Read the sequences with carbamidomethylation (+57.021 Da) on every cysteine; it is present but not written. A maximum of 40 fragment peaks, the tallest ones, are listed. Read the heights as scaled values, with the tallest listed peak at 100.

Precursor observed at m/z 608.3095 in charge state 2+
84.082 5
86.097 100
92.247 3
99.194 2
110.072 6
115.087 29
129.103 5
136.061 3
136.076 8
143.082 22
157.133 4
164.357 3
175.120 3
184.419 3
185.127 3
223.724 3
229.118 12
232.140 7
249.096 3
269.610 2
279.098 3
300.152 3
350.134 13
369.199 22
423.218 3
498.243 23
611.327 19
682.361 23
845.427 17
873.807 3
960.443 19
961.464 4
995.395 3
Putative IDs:
#1 AAIDYAIEHGR, 0.99
Modifications: none | Molecular formula: C53H82N16O17 | Bond coverage: 8 of 10
Identified fragments: 86.097 [L/I immonium], 115.087 [a2], 498.243 [y4], 682.361 [y6], 369.199 [y3], 143.082 [b2], 611.327 [y5], 845.427 [y7], 350.134 [int. DYA], 229.118 [int. ID], 136.076 [Y immonium], 232.140 [y2], 110.072 [H immonium], 157.133 [int. AI-28], 175.120 [y1], 423.218 [y7^2], 185.127 [int. AI], 279.098 [int. DY]

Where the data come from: Sample details: organism: Bacillus sp. Digestion of the proteins employed trypsin.